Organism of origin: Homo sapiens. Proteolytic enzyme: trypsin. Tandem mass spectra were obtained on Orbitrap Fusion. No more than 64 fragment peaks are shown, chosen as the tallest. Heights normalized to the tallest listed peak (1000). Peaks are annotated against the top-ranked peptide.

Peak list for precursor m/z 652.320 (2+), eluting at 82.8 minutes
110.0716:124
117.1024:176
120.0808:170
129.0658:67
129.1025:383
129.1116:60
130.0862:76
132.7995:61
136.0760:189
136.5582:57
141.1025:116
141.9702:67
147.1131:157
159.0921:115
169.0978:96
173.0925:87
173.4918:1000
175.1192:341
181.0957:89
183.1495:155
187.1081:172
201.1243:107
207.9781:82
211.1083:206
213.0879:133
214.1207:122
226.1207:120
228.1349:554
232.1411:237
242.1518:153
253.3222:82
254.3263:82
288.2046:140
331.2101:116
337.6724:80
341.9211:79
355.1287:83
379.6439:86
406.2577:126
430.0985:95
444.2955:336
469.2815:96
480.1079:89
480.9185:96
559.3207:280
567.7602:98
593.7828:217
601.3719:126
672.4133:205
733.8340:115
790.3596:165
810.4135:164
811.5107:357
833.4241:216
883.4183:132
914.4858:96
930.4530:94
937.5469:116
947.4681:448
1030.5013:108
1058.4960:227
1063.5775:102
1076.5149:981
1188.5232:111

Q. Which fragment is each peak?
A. {"175.1192": "y1 +R", "232.1411": "y2 +G", "331.2101": "y3 +V", "444.2955": "y4 +L", "559.3207": "y5 +D", "672.4133": "y6 +I", "833.4241": "y7 +C[Carboxymethyl]", "947.4681": "y8 +N", "1076.5149": "y9 +E", "228.1349": "b2 +VQ", "1058.4960": "y9-H2O", "593.7828": "y10-H2O^2+", "211.1083": "b2-NH3"}

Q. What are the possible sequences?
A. VQENC[Carboxymethyl]IDLVGR
Match confidence: near certain, 99%